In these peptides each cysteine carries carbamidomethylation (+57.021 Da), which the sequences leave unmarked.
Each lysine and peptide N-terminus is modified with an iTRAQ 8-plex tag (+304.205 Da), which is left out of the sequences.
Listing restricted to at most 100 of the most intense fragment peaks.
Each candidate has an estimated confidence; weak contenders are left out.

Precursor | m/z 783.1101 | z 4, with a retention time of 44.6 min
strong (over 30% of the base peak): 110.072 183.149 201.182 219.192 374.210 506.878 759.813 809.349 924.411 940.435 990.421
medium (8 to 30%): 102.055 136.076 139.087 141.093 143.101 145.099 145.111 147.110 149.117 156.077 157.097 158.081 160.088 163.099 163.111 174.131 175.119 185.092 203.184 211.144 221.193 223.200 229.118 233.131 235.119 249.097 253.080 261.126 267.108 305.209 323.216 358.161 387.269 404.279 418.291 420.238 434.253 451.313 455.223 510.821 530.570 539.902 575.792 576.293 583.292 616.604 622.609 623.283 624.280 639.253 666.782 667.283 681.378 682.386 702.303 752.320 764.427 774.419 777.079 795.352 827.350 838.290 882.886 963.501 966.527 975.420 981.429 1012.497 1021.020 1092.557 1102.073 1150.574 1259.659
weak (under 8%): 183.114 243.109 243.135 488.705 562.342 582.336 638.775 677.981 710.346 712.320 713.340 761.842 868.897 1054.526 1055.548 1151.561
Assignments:
mz,ion
102.06,E immonium
110.07,H immonium
136.08,Y immonium
358.16,internal LDE
434.25,b1
455.22,y4
506.88,b10 3+
539.90,b11 3+
575.79,y10 2+
576.29,y10 2+ M+1
583.29,y5
622.61,b13 3+
666.78,b8 2+
667.28,b8 2+ M+1
702.30,b9 2+
712.32,y6
759.81,b10 2+
809.35,b11 2+
827.35,y7
882.89,b12 2+
924.41,b13-H2O 2+
940.44,y8
975.42,b5
981.43,b14-H2O 2+
990.42,b14 2+
1150.57,y10
Top candidate: ECEHDYHGADVFTNPILDEQHEGI (secure)
Modifications: only the fixed ones | Elemental formula: C128[13C]7H197N36[15N]O47S | Calculated monoisotopic mass: 3128.4088 Da | Precursor error: +0.8 ppm | Intensity explained: 36% | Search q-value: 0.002 | Protein match: Ferritin 2 (C7M84_023351, A0A423U462) | Protein's organism: Penaeus vannamei | Residues the ladder does not order: C2-D5, Y6-G8, P15-I16, H21-I24

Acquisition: The analysed material came from Penaeus vannamei. Recorded for this sample: material: hepatopancreas; treatment: white spot syndrome virus infection; time: 12 h post infection. The peptides come from proteins digested with trypsin. Spectrometer: Q Exactive HF.